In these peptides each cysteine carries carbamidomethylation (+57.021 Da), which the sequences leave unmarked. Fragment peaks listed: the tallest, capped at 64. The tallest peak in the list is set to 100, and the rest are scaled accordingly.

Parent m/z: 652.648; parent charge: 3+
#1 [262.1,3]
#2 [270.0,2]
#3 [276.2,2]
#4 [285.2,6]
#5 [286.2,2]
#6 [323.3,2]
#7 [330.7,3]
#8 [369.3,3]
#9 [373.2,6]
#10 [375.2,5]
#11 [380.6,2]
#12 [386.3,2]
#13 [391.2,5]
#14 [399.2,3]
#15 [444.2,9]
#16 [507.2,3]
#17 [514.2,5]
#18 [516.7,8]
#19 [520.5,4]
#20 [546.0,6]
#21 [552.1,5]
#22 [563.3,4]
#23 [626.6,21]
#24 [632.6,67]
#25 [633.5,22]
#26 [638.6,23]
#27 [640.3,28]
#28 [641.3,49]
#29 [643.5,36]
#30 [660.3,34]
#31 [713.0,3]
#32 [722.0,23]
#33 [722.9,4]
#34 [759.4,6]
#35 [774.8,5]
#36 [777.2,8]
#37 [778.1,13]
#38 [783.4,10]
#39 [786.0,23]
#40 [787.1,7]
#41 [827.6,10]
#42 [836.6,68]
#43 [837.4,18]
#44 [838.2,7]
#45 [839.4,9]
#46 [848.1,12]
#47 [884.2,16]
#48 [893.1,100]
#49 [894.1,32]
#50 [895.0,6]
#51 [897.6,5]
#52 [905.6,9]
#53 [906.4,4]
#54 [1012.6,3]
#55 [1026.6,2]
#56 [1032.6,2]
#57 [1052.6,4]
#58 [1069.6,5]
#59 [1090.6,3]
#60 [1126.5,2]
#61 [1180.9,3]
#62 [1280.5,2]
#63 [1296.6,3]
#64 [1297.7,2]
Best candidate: (carb)-QLTQTTHTDKVPGDEDK (85%)
Modifications: carbamylation on the N-terminus
Molecular formula: C80H130N24O33
Monoisotopic mass: 1954.9232 Da
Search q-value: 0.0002
Protein: Proliferation marker protein Ki-67 (MKI67, P46013)
Species: Homo sapiens
Neutral mass: 1954.922 Da
Fragment ions:
262.1: y2
391.2: y3
563.3: y5
660.3: y6
330.7: y6^2+
759.4: y7
444.2: y8^2+
722.0: y13^2+
786.0: y14^2+
836.6: y15^2+
893.1: y16^2+
285.2: b2
386.3: b3
514.2: b4
1069.6: b9
1296.6: b11
783.4: b14^2+
848.1: b15^2+
905.6: b16^2+
373.2: y3-H2O
827.6: y15-H2O^2+
884.2: y16-H2O^2+
369.3: b3-NH3
640.3: b11-H2O^2+ or b11-NH3^2+
1297.7: b11 isotope

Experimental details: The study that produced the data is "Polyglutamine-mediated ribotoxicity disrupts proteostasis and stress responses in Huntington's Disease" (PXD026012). The study's record names Homo sapiens and Mus musculus. Experimental condition: method: CID, ion trap MS/MS peak list (MaxQuant). Proteins were proteolysed with trypsin. Fragment masses are of low resolution, good to about 0.5 m/z.